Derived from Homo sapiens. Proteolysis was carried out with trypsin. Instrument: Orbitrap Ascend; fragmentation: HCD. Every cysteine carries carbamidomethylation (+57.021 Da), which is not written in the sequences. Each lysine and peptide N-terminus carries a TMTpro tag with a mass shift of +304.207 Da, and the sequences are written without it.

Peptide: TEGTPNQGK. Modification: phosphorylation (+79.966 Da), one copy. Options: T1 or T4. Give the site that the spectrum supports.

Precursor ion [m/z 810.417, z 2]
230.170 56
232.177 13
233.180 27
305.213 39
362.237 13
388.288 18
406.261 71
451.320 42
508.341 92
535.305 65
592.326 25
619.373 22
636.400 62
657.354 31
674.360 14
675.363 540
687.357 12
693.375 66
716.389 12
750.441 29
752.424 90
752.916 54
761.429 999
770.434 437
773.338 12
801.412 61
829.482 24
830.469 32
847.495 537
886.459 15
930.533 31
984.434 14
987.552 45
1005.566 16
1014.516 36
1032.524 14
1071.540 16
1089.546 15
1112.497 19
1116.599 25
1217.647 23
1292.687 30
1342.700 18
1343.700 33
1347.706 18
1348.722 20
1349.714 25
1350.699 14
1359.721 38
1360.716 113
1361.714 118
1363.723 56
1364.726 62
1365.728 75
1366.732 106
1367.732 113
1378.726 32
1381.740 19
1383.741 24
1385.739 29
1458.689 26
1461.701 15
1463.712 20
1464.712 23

Putting the modification on T4 matches b1 at 406.261, b2 at 535.305 and b3 at 592.326; putting it on T1 does not. It is on T4, making the peptide TEGT[+79.9663]PNQGK.

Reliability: confident, 99%
Explained peaks: [(305.21, "intact tag"), (406.26, "b1"), (451.32, "y1"), (508.34, "y2"), (535.31, "b2"), (592.33, "b3"), (619.37, "y3-NH3"), (636.40, "y3"), (675.36, "b4-H3PO4"), (750.44, "y4"), (761.43, "precursor-H3PO4++"), (773.34, "b4"), (801.41, "precursor-H2O++"), (830.47, "y5-NH3"), (847.50, "y5"), (886.46, "b6-H3PO4"), (930.53, "y6-H3PO4"), (984.43, "b6"), (987.55, "y7-H3PO4"), (1014.52, "b7-H3PO4"), (1071.54, "b8-H3PO4"), (1112.50, "b7"), (1116.60, "y8-H3PO4")]